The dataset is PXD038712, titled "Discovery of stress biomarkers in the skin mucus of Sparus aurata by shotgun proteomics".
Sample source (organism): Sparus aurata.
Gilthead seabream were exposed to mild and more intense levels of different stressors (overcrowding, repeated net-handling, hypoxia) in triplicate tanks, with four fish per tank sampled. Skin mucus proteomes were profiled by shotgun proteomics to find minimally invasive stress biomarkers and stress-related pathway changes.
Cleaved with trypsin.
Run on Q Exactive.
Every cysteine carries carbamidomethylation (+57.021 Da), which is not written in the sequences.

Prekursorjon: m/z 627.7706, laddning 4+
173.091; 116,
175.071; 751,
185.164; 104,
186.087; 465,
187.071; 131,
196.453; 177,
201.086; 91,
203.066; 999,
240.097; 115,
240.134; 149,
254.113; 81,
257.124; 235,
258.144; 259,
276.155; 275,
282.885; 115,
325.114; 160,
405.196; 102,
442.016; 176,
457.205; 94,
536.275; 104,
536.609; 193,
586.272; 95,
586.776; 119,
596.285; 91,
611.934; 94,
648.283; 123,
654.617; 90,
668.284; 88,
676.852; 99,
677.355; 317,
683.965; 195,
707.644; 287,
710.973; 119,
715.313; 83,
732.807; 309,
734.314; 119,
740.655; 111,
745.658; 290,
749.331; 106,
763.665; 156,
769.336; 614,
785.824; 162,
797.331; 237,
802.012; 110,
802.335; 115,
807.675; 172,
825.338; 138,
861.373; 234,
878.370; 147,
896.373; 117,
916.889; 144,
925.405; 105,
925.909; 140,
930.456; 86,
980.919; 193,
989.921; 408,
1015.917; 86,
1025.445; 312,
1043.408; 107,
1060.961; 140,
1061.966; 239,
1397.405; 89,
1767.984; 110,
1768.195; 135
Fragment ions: 173.091 AE-CO internal, 175.071 a2, 186.087 AN internal, 187.071 DA internal, 201.086 AE internal, 203.066 b2, 257.124 ANA internal, 258.144 y2-H2O, 276.155 y2, 405.196 y3, 648.283 y5, 668.284 y11^2, 683.965 y17^3, 707.644 y18^3, 732.807 y12^2, 745.658 y19^3, 749.331 y6, 769.336 y20^3, 797.331 y13^2, 807.675 y21^3, 861.373 y14^2, 878.370 y7, 916.889 y15-NH3^2, 925.405 y15^2, 925.909 y15^2 iso1, 980.919 y16-H2O^2, 989.921 y16^2, 1025.445 y17^2, 1060.961 y18^2
Interpretation: SDANAAEQKEERDADETNEEEK
Match probability: 99%
Also possible: none in contention
Mods: none
Mass error: +0.0 ppm
Intensity explained: 63%
Bond coverage: 16 of 21
Taxon: Sparus aurata
Stretches of unproven order: R12-D15, N18-E19, E21-K22